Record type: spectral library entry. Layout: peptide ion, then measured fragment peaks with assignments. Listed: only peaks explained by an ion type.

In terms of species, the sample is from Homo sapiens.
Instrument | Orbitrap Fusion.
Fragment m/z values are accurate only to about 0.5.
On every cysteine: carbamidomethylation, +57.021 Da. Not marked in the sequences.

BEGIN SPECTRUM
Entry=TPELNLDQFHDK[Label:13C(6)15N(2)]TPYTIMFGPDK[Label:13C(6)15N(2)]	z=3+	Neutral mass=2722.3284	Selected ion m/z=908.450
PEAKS
1. x:1176.6 intensity:100 ion:y10
2. x:1177.6 intensity:62 ion:y10 isotope
3. x:1198.8 intensity:61 ion:y20++
4. x:199.1 intensity:55 ion:b2
5. x:424.3 intensity:54 ion:y4
6. x:1142.2 intensity:51 ion:y19++
7. x:328.2 intensity:41 ion:b3
8. x:702.3 intensity:39 ion:y6
9. x:571.3 intensity:38 ion:y5
10. x:171.1 intensity:36 ion:a2
11. x:1277.5 intensity:30 ion:y11
12. x:367.2 intensity:28 ion:y3
13. x:1028.7 intensity:26 ion:y17++
14. x:875.0 intensity:26 ion:y22+++
15. x:1278.6 intensity:22 ion:y11 isotope
16. x:971.3 intensity:19 ion:y16++
17. x:724.0 intensity:18 ion:b12++ or y18+++
18. x:572.3 intensity:18 ion:y5 isotope
19. x:916.4 intensity:17 ion:y8
20. x:1413.7 intensity:16 ion:y12
21. x:1528.7 intensity:15 ion:y13
22. x:1254.3 intensity:14 ion:y21-H2O++
23. x:815.4 intensity:14 ion:y7
24. x:703.4 intensity:14 ion:y6 isotope
25. x:270.1 intensity:13 ion:y2
26. x:310.1 intensity:13 ion:b3-H2O
27. x:833.5 intensity:13 ion:y14++
28. x:441.2 intensity:12 ion:b4
29. x:1079.5 intensity:12 ion:y9
30. x:1311.8 intensity:12 ion:y22++
31. x:555.2 intensity:11 ion:b5
32. x:425.2 intensity:11 ion:y4 isotope
33. x:783.3 intensity:11 ion:b7
34. x:1529.7 intensity:10 ion:y13 isotope
35. x:413.2 intensity:10 ion:a4
END SPECTRUM
Estimated confidence: 0.99

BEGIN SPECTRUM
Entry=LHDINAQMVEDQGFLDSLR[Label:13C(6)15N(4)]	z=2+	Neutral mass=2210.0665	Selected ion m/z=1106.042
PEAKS
1. x:366.2 intensity:100 ion:b3
2. x:251.1 intensity:82 ion:b2
3. x:385.2 intensity:49 ion:y3
4. x:1419.6 intensity:47 ion:y12
5. x:945.4 intensity:45 ion:y8
6. x:1189.5 intensity:44 ion:y10
7. x:1732.7 intensity:40 ion:y15
8. x:1288.6 intensity:40 ion:y11
9. x:1733.7 intensity:36 ion:y15 isotope
10. x:1547.6 intensity:30 ion:y13
11. x:1420.6 intensity:28 ion:y12 isotope
12. x:1049.7 intensity:26 ion:y18++
13. x:1618.7 intensity:26 ion:y14
14. x:1060.5 intensity:25 ion:y9
15. x:1960.7 intensity:24 ion:y17
16. x:1961.8 intensity:24 ion:y17 isotope
17. x:1190.5 intensity:23 ion:y10 isotope
18. x:1289.6 intensity:23 ion:y11 isotope
19. x:1619.6 intensity:22 ion:y14 isotope
20. x:664.3 intensity:22 ion:b6
21. x:792.4 intensity:21 ion:b7
22. x:1548.6 intensity:20 ion:y13 isotope
23. x:946.4 intensity:19 ion:y8 isotope
24. x:479.2 intensity:18 ion:b4
25. x:185.1 intensity:18 ion:y1
26. x:223.1 intensity:18 ion:a2
27. x:1530.6 intensity:16 ion:y13-NH3
28. x:817.4 intensity:15 ion:y7
29. x:923.4 intensity:15 ion:b8
30. x:1845.7 intensity:14 ion:y16
31. x:348.2 intensity:14 ion:b3-H2O
32. x:1846.7 intensity:13 ion:y16 isotope
33. x:593.3 intensity:13 ion:b5
34. x:451.2 intensity:13 ion:a4
35. x:1022.5 intensity:12 ion:b9
36. x:1061.5 intensity:12 ion:y9 isotope
37. x:500.3 intensity:12 ion:y4
38. x:613.4 intensity:11 ion:y5
39. x:928.5 intensity:11 ion:y8-NH3
40. x:665.3 intensity:11 ion:b6 isotope
41. x:793.4 intensity:9 ion:b7 isotope
42. x:647.4 intensity:8 ion:b6-NH3
43. x:1529.6 intensity:8 ion:y13-H2O
44. x:1531.6 intensity:7 ion:y13-NH3 isotope
45. x:1266.5 intensity:7 ion:b11
46. x:576.3 intensity:7 ion:b5-NH3
47. x:924.4 intensity:7 ion:b8 isotope
48. x:1171.4 intensity:6 ion:y10-H2O
END SPECTRUM
Estimated confidence: 0.99